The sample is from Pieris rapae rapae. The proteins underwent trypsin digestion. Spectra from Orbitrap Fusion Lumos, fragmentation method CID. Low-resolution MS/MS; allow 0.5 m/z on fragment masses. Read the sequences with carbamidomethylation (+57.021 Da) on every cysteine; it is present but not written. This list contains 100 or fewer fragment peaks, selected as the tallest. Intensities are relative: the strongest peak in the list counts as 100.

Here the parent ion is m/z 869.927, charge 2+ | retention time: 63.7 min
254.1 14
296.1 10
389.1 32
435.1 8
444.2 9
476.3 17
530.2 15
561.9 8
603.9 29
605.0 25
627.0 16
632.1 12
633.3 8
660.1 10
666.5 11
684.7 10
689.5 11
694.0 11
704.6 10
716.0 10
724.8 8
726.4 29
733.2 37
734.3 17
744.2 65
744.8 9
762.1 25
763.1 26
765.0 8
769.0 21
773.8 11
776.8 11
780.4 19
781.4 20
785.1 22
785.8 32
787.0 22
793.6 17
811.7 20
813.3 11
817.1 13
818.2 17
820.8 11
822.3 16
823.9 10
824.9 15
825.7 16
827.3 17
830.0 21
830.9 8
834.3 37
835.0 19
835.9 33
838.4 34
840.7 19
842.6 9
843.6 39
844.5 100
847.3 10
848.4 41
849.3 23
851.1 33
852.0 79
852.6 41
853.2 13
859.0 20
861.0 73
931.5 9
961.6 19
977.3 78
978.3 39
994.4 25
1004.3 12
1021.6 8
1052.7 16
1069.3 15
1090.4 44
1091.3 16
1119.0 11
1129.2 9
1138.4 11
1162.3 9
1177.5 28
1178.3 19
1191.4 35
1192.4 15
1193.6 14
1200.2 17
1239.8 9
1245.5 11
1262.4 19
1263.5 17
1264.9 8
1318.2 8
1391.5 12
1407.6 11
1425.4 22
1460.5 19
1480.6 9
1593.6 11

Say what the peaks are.
389.1 y4 | 733.2 y7 +EQS | 848.4 y8 +D | 977.3 y9 +E | 1090.4 y10 +L | 1191.4 y11 +T | 1262.4 y12 +A | 1425.4 y13 +Y | 1407.6 b13 | 296.1 b3-H2O | 530.2 b5-H2O | 1245.5 b11-H2O or y12-NH3 | 861.0 p-H2O++ | 849.3 y8 isotope | 978.3 y9 isotope | 1091.3 y10 isotope | 1192.4 y11 isotope

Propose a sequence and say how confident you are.
VTIYATLEDEQSGANK
Estimated confidence: 99%

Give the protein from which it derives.
Uncharacterized protein (PIBRA_LOCUS13694, A0A9P0TXQ8, Pieris brassicae), residues 14 to 29 (not unique: other genes encoding it, 1).

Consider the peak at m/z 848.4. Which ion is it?
The ion y8 gives the peak at m/z 848.4; it corresponds to the last 8 residues (DEQSGANK), charge 1+.

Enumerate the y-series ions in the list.
y4, y7, y8, y9, y10, y11, y12 and y13.

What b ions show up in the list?
b13.